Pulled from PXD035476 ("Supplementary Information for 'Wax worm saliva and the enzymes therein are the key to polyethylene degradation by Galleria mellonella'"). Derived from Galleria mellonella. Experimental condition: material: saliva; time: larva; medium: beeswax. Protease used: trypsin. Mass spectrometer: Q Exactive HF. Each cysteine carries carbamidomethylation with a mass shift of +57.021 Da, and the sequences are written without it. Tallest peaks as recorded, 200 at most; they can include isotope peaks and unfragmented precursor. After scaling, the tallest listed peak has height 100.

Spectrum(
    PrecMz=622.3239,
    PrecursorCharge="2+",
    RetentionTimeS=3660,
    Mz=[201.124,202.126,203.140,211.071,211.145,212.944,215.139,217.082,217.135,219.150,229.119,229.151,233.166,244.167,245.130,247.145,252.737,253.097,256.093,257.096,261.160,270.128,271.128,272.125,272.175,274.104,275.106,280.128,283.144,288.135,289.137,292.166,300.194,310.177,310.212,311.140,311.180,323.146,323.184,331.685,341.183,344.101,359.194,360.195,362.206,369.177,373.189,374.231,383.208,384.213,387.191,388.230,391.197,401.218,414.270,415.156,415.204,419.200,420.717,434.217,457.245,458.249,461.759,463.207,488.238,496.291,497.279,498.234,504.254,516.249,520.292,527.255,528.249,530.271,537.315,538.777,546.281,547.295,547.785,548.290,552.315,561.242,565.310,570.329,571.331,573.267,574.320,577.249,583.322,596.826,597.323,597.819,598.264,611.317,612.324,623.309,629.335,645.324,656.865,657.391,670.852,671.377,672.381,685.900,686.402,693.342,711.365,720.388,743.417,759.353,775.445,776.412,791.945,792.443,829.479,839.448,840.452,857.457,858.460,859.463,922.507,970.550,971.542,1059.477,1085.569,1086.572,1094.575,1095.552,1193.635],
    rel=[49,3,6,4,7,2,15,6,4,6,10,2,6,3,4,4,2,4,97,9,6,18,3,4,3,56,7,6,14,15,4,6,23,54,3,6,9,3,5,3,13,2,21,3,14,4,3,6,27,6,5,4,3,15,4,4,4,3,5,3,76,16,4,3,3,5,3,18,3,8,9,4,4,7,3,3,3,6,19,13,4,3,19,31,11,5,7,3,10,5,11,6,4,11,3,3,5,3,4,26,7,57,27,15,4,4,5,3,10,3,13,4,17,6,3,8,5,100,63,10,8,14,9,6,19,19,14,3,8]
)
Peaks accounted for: 310.177 = y(2) +YK; 457.245 = y(3) +F; 570.329 = y(4) +I; 671.377 = y(5) +T; 857.457 = y(6) +W; 970.550 = y(7) +I; 1085.569 = y(8) +D; 274.104 = b(3) +GTD; 387.191 = b(4) +I; 573.267 = b(5) +W; 292.166 = y(2)-H2O; 552.315 = y(4)-H2O; 839.448 = y(6)-H2O; 420.717 = y(6)-NH3++; 256.093 = b(3)-H2O; 369.177 = b(4)-H2O; 359.194 = a(4); 201.124 = internal DI-CO; 215.139 = internal TI; 217.082 = internal TD; 229.119 = internal DI; 233.166 = internal IF-CO; 261.160 = internal IF; 283.144 = internal FY-CO; 288.135 = internal WT; 311.140 = internal FY; 362.206 = internal TIF; 383.208 = internal IWT-H2O; 401.218 = internal IWT; 516.249 = internal TDIW; 548.290 = internal WTIF; 202.126 = internal DI-CO isotope; 257.096 = b(3)-H2O isotope; 275.106 = b(3) isotope; 289.137 = internal WT isotope; 311.180 = y(2) isotope; 360.195 = a(4) isotope; 384.213 = internal IWT-H2O isotope; 458.249 = y(3) isotope; 571.331 = y(4) isotope; 672.381 = y(5) isotope; 840.452 = y(6)-H2O isotope; 858.460 = y(6) isotope; 859.463 = y(6) 2nd isotope; 1086.572 = y(8) isotope
Sequences that fit:
1. GTDIWTIFYK 0.99
Calculated monoisotopic mass: 1242.6285 Da; Matched intensity: 64%; Cleavages seen: 7 of 9; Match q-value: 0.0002; Source protein: Ommochrome-binding protein-like (LOC113509351, A0A6J1W702); Measured neutral mass: 1242.633 Da; Order not fixed by the main ion series: G1-T2, Y9-K10